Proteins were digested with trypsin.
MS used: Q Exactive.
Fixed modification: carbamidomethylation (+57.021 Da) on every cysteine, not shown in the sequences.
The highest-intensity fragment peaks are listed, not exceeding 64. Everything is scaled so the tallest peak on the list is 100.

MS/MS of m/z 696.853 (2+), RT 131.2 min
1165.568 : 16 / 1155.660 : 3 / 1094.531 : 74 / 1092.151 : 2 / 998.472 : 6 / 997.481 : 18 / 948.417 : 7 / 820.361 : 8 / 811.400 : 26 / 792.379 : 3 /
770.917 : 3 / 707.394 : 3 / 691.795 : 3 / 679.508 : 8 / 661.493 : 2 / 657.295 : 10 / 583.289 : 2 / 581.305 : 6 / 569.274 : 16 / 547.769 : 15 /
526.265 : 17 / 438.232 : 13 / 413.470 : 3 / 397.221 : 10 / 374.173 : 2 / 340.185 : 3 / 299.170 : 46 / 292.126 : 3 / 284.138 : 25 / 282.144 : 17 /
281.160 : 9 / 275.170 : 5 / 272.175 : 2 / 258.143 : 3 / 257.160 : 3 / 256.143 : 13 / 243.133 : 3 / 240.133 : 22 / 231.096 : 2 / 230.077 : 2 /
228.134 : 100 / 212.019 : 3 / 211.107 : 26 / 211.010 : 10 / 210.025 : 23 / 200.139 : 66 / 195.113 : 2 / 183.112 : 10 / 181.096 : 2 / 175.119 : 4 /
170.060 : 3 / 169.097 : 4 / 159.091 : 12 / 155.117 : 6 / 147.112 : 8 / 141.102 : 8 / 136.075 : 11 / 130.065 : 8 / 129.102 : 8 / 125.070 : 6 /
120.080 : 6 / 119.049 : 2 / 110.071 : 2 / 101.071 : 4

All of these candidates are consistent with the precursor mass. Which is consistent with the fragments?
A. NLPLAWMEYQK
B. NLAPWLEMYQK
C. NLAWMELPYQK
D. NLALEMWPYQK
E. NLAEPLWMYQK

Option B: NLAPWLEMYQK. Matched b and y ion counts: 6 for A, 12 for B, 9 for C, 9 for D and 10 for E.

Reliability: 0.99
Interpreted peaks: [(101.071, "imm(Q)"), (129.102, "y1-H2O"), (136.075, "imm(Y)"), (141.102, "int(AP-CO)"), (147.112, "y1"), (159.091, "imm(W)"), (169.097, "int(AP)"), (200.139, "a2"), (211.107, "b2-NH3"), (228.134, "b2"), (243.133, "int(LE)"), (256.143, "int(PW-CO)"), (257.160, "y2-H2O"), (258.143, "y2-NH3"), (275.170, "y2"), (281.160, "b3-H2O"), (282.144, "b3-NH3"), (284.138, "int(PW)"), (292.126, "int(YQ)"), (299.170, "b3"), (374.173, "int(LEM)"), (397.221, "int(PWL)"), (438.232, "y3"), (526.265, "int(PWLE)"), (547.769, "y8(2+)"), (569.274, "y4"), (583.289, "y9(2+)"), (811.400, "y6"), (997.481, "y7"), (1094.531, "y8"), (1165.568, "y9")]